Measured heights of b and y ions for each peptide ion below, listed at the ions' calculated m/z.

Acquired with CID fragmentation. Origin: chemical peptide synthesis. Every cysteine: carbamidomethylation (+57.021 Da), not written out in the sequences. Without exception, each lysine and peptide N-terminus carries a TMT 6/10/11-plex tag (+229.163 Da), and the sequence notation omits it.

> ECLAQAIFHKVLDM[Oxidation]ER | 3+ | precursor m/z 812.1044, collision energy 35
451.197 15 = y3
632.328 5 = b3
703.365 5 = b4
778.376 5 = y6
828.968 15 = b10++
831.423 5 = b5
878.503 10 = b11++
902.460 15 = b6
935.045 10 = b12++
992.558 100 = b13++
1015.544 10 = b7
1038.550 5 = y15++
1130.597 15 = b15++

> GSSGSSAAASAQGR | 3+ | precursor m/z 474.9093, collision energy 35
175.119 5 = y1
232.140 9 = y2
295.156 9 = y6++
330.675 5 = y7++
360.199 38 = y3
366.193 3 = y8++
374.224 6 = b2
409.709 4 = y9++
431.236 61 = y4
461.256 19 = b3
518.268 100 = y5
525.252 3 = y12++
568.768 1 = y13++
589.305 79 = y6
605.309 10 = b5
660.342 25 = y7
692.341 4 = b6
731.379 4 = y8
763.378 6 = b7
834.415 4 = b8
905.444 1 = y10

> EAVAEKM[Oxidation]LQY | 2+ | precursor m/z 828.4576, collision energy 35
359.213 12 = b1
430.250 16 = b2
529.318 23 = b3
543.832 11 = b6++
564.302 1 = y7++
600.355 11 = b4
613.836 1 = y8++
617.349 16 = b7++
673.891 21 = b8++
729.398 28 = b5
737.921 100 = b9++
927.517 10 = y5
1056.560 5 = y6
1086.656 5 = b6
1127.597 13 = y7
1226.665 5 = y8
1233.691 6 = b7
1297.702 8 = y9
1346.775 1 = b8

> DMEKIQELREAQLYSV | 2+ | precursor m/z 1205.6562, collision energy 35
345.197 4 = b1
476.238 2 = b2
605.280 6 = b3
680.361 1 = y6
723.407 4 = b8++
801.458 14 = b9++
865.979 12 = b10++
901.498 12 = b11++
903.520 11 = y13++
962.538 19 = b4
965.505 57 = y8
968.041 3 = y14++
1022.069 22 = b13++
1033.561 100 = y15++
1075.622 13 = b5
1078.589 41 = y9
1103.601 55 = b14++
1147.117 24 = b15++
1332.723 24 = b7
1335.690 11 = y11
1445.807 5 = b8
1448.774 10 = y12
1601.909 2 = b9
1730.951 2 = b10
1801.988 1 = b11
1806.032 5 = y13
1935.075 1 = y14